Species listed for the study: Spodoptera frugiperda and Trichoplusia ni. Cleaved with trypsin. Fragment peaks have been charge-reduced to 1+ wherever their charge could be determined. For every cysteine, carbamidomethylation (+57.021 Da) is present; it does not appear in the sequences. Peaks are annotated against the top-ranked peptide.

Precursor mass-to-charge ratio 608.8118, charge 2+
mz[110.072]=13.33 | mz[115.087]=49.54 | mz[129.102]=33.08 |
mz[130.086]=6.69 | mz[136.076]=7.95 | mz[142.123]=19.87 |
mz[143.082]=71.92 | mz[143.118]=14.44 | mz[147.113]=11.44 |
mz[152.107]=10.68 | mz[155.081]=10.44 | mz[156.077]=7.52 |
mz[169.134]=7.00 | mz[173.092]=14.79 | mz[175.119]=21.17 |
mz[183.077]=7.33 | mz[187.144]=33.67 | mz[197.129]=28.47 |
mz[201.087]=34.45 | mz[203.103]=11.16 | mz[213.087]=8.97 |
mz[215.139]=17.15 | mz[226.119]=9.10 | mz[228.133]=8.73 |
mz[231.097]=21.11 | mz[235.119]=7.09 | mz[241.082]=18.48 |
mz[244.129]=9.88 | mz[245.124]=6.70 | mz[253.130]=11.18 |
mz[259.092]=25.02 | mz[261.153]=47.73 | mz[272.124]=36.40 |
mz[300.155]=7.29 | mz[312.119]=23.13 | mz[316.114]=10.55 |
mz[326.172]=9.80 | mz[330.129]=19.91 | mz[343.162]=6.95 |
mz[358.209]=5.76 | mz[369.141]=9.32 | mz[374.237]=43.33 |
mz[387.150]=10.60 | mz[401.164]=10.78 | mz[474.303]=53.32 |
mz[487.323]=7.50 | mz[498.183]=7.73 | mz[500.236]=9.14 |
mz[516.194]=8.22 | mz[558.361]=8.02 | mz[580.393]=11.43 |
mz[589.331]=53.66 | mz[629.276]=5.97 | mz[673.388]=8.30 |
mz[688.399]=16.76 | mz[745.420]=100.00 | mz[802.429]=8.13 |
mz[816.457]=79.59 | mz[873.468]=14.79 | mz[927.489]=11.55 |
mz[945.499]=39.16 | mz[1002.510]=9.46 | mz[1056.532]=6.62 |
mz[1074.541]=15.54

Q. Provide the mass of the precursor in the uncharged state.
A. It is 1215.609 Da, since (m/z − 1.00728) × 2 gives that value.

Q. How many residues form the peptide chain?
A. 12 residues long.

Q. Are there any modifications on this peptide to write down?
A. Modifications to report: none.

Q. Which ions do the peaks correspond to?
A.
175.119  y1 +R
474.303  y4 +VLS
589.331  y5 +D
688.399  y6 +V
745.420  y7 +G
816.457  y8 +A
945.499  y9 +E
1074.541  y10 +E
143.082  b2 +AA
272.124  b3 +E
401.164  b4 +E
245.124  y2-NH3
358.209  y3-NH3
927.489  y9-H2O
1056.532  y10-H2O
115.087  a2
244.129  a3
173.092  internal AE-CO
183.077  internal AE-H2O
201.087  internal AE
228.133  internal AGV
231.097  internal EE-CO
241.082  internal EE-H2O
259.092  internal EE
312.119  internal AEE-H2O
330.129  internal AEE
343.162  internal AGVD
387.150  internal EEAG

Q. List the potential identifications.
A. AAEEAGVDVLSR
Chance of being right: 0.99
Close rivals: none found